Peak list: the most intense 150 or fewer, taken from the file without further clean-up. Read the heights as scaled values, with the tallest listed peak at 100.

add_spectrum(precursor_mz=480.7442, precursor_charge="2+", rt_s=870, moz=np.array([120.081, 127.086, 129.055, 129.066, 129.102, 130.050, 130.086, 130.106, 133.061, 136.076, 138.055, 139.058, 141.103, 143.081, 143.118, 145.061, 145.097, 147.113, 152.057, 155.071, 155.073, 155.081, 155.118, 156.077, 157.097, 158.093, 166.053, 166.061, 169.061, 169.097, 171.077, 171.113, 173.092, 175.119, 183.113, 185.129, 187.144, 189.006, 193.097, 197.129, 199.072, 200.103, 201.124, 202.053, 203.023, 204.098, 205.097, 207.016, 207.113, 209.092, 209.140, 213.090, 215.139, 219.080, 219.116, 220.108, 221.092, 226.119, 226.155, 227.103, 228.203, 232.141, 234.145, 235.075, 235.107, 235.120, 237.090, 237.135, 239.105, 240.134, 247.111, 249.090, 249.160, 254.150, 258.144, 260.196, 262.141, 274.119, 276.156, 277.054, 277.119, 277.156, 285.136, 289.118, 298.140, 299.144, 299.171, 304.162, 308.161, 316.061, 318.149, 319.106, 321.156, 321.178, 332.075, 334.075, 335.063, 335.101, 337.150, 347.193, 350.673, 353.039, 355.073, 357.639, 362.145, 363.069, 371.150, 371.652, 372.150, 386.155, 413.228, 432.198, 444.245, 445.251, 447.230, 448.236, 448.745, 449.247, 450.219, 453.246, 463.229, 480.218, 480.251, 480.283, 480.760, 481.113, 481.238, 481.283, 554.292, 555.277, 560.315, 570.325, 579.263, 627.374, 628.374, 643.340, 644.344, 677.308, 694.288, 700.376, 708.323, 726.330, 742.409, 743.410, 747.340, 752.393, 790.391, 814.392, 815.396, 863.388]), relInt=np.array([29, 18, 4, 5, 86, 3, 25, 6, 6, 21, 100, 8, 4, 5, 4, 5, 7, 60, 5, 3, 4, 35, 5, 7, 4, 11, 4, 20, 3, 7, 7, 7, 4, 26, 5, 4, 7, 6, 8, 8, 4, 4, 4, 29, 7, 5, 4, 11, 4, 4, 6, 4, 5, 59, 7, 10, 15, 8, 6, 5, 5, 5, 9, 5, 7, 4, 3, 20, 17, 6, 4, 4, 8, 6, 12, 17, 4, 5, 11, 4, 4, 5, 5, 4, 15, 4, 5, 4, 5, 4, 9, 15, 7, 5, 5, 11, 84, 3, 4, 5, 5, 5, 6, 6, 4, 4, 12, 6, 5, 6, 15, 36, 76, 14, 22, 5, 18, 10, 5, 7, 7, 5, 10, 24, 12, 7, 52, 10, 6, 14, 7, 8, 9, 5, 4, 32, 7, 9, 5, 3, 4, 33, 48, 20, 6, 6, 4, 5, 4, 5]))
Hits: {"AM(ox)VAQPAEK": "very high"}
Calculated monoisotopic mass: 959.4746 Da; Share of listed intensity explained: 33%; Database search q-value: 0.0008; Neutral mass: 959.474 Da
Labelled peaks:
mz,ion
129.102,y1-H2O
444.245,y4
147.113,y1
219.080,b2
742.409,y7
155.081,b2-CH4SO
643.340,y6
130.086,y1-NH3
743.410,y7 iso1
448.745,prec-CH4SO^2
298.140,int. PAE
445.251,y4 iso1
555.277,y5-NH3
258.144,y2-H2O
276.156,y2
449.247,prec-CH4SO^2 iso1
318.149,b3
644.344,y6 iso1
453.246,b5-CH4SO
130.106,y1-H2O iso1
554.292,y5-H2O
254.150,b3-CH4SO
277.156,y2 iso1
347.193,y3
299.171,int. VAQ
299.144,int. PAE iso1
Apparently also in the isolation window: VHFEESSK (2+, m/z 481.73): y2 234.145, b2 237.135, y3 321.178, y4 450.219, y5 579.263, y6 726.330, y7 863.388

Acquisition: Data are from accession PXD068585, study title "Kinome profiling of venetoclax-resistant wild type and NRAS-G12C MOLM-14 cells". Species of origin: Homo sapiens. The study asks how acute myeloid leukemia cells become resistant to venetoclax and gilteritinib, with RAS pathway stimulation as the suspected cause. Kinome profiling by multiplexed kinase inhibitor bead enrichment compared MOLM-14 cells with wild type or G12C-mutant NRAS, either treatment-naive or venetoclax resistant. The sample: strain: MOLM-14; material: cells; genotype: NRAS G12C; extract: multiplexed kinase inhibitor bead enrichment. The proteins had been digested by trypsin. Mass spectrometer Q Exactive HF, fragmentation HCD.